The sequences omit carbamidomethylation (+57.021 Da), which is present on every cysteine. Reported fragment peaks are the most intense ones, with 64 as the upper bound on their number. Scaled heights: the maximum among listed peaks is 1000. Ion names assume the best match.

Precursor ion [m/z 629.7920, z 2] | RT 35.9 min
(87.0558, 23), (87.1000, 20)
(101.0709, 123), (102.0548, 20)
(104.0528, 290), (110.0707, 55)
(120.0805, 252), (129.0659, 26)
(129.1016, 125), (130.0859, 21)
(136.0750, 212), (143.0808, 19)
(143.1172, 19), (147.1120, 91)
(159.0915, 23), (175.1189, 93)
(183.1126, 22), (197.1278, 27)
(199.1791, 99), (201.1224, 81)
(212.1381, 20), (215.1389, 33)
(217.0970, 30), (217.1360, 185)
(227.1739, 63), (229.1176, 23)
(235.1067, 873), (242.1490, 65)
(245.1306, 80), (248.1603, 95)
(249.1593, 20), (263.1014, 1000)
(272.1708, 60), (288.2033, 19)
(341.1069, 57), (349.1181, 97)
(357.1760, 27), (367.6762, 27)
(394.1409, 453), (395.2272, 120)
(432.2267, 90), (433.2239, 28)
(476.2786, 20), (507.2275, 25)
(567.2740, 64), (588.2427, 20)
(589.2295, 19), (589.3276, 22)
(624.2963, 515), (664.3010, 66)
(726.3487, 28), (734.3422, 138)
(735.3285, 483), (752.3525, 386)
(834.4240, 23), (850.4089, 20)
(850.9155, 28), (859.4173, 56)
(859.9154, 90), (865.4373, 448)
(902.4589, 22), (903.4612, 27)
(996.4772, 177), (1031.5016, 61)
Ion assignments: 147.1120 is y1 +K, 248.1603 is y2 +T, 395.2272 is y3 +F, 567.2740 is y5 +GD, 624.2963 is y6 +G, 752.3525 is y7 +Q, 865.4373 is y8 +I, 433.2239 is y8^2+, 996.4772 is y9 +M, 263.1014 is b2 +DF, 394.1409 is b3 +M, 507.2275 is b4 +I, 129.1016 is y1-H2O, 130.0859 is y1-NH3, 734.3422 is y7-H2O, 735.3285 is y7-NH3, 367.6762 is y7-H2O^2+, 235.1067 is a2, 217.1360 is MI-CO internal, 242.1490 is IQ internal, 245.1306 is MI internal, 101.0709 is Imm-Q, 104.0528 is Imm-M, 120.0805 is Imm-F
ID: DFMIQGGDFTK (confident)
PTMs: none | Chemical formula: C56H83N13O18S | Calculated mass: 1257.5700 Da | Error: -0.4 ppm | Bonds covered: 8 of 10 | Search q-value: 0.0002 | Measured neutral mass: 1257.569 Da | Order not shown by the fragments: D1-F2, G7-D8

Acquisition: Salivary glands of four mature females per species dissected, sonicated in extraction buffer, centrifuged; reduced, alkylated, 2D Clean-Up Kit, in-solution trypsin digestion; nanoLC-ESI Q Exactive Plus, positive mode. Conditions of this sample: material: salivary glands (mature females); extract: soluble protein, trypsin digest. The digest was prepared with trypsin. The peptides were measured on Q Exactive Plus.